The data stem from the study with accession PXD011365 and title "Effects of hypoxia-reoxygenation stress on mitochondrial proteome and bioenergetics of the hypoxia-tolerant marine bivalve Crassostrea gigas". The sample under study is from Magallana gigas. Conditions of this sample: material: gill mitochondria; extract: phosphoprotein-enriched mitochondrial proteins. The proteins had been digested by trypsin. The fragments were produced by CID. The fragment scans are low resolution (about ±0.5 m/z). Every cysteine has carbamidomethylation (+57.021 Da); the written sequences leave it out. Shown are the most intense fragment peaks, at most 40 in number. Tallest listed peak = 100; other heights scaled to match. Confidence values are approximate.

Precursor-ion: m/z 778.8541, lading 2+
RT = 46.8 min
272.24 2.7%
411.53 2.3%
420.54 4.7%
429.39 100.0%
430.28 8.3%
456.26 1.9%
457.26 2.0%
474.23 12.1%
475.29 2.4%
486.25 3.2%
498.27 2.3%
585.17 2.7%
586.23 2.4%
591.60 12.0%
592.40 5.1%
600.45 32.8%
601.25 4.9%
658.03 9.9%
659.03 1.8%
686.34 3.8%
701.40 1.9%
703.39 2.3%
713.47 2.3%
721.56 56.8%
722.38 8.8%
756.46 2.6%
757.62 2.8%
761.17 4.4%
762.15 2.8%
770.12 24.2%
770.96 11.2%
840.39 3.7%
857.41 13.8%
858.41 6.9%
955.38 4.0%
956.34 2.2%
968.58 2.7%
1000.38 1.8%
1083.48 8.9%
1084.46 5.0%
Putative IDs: {"[Acetyl]-AEDQVDGPGMSRPR": 0.90}
PTMs: acetylation on the N-terminus; Monoisotopic mass: 1555.7049 Da; Precursor error: -7.2 ppm; Bonds covered: 7 of 13; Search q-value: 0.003; Taxon: Magallana gigas; Precursor neutral mass: 1555.694 Da
Annotated peaks: 272.24 y2, 429.39 y8++, 486.25 b4, 498.27 y4-NH3, 585.17 b5, 591.60 y11-H2O++, 600.45 y11++, 658.03 y12++, 686.34 y6-NH3, 703.39 y6, 770.12 p-H2O++, 840.39 y8-NH3, 857.41 y8, 858.41 y8 isotope, 955.38 y9-NH3, 956.34 y9-NH3 isotope